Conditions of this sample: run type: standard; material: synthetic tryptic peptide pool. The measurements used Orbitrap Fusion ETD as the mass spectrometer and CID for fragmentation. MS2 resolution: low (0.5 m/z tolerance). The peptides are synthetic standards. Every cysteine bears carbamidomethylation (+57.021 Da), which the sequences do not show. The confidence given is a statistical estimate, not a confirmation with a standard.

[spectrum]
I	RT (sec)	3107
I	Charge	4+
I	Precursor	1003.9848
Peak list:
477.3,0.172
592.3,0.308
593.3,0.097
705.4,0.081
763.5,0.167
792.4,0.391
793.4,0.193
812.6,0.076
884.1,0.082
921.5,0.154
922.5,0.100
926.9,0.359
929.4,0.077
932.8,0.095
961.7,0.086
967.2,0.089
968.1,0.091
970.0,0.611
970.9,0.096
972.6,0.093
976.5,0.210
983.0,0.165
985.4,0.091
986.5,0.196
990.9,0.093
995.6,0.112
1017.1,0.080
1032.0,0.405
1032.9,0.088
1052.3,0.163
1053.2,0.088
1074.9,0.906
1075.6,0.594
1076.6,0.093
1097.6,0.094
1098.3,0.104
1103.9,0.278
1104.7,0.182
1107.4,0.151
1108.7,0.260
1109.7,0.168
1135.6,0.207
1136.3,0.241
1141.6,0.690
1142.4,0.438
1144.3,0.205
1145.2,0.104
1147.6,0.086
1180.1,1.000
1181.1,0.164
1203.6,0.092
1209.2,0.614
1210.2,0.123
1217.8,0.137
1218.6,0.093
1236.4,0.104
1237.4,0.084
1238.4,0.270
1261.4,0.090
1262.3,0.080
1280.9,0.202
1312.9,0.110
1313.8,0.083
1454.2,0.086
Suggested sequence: AHKYVGLQYHGSVTFEDVAIAFSQQEWESLDSSQR
P(correct): 99%
Close rivals: none in contention
Mods: none
Monoisotopic mass: 4011.9028 Da
Precursor mass error: +1.8 ppm
Matched intensity: 37%
Backbone bonds with an ion: 15 of 34
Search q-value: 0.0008
Neutral mass: 4011.910 Da
Residues whose order the peaks leave open: A1-Y9, H10-D17, V18-A19, S32-R35
Annotated peaks: 1074.9 b28 3+ | 1141.6 b30 3+ | 792.4 y7 | 926.9 b25 3+ | 592.3 y5 | 1108.7 b20 2+ | 1144.3 b21 2+ | 793.4 y7 isotope | 477.3 y4 | 1052.3 b19 2+ | 921.5 y8 | 1107.4 y9 | 1217.8 b22 2+ | 1236.4 y10 or y21 2+ | 922.5 y8 isotope | 593.3 y5 isotope | 985.4 y26 3+ | 1261.4 b23 2+ | 967.2 b17 2+ | 1454.2 b26 2+ | 884.1 b24 3+ | 705.4 y6